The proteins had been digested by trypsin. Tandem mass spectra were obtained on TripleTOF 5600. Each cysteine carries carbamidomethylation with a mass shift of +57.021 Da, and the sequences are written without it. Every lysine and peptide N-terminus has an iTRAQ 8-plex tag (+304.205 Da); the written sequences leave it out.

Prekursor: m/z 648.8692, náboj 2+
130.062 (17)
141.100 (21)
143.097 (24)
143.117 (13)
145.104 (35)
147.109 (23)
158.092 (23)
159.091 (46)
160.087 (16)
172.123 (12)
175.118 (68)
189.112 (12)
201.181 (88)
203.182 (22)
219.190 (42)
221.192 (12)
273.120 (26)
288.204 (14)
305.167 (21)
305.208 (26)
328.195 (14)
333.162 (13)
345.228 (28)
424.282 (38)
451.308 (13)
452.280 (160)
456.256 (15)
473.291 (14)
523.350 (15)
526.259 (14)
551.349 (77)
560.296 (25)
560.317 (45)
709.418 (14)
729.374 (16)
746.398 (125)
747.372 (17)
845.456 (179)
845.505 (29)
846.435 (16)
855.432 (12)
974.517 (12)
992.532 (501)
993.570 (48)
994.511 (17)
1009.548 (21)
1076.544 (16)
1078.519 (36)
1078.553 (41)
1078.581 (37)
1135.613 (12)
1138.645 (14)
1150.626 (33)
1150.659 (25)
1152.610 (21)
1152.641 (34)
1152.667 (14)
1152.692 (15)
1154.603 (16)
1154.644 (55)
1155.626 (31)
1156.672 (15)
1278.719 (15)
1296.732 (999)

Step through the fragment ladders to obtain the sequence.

Neutral mass 1295.724 Da (precursor m/z 648.8692, 2+).

y ions read from the C-terminal end; the starting point is water plus a proton (19.018):
y1 175.118: +156.100 = R
y2 288.204: +113.086 = L/I
y3 345.228: +57.024 = G
y4 473.291: +128.063 = Q
y5 560.317: +87.026 = S
y6 746.398: +186.081 = W
y7 845.456: +99.058 = V
From: last y ion; to: whole peptide (MH+); difference: 451.28 = F with the terminal +304.21

b ladder (N-terminus first), start = proton (1.007):
b1 452.280: +451.273 = F with the terminal +304.21
b2 551.349: +99.069 = V
b(n) 1009.548: +458.199 = a gap of unknown composition
Last b ion to MH+ minus water: 269.17 = a gap that fits L/I + R (order open)

Match = FVWSQGIR, mass (calc.) = 1295.729 Da. The masses do not tell L from I, so that choice is not read from the ladders.

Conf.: 0.99
Fragment matches: 992.53 -> b(6)-NH3, 845.46 -> y(7), 452.28 -> b(1), 746.40 -> y(6), 551.35 -> b(2), 175.12 -> y(1), 159.09 -> imm. W, 560.32 -> y(5), 424.28 -> a(1), 345.23 -> y(3), 273.12 -> int. SQG, 158.09 -> y(1)-NH3, 1009.55 -> b(6), 729.37 -> y(6)-NH3, 523.35 -> a(2), 456.26 -> y(4)-NH3, 328.20 -> y(3)-NH3, 473.29 -> y(4), 288.20 -> y(2)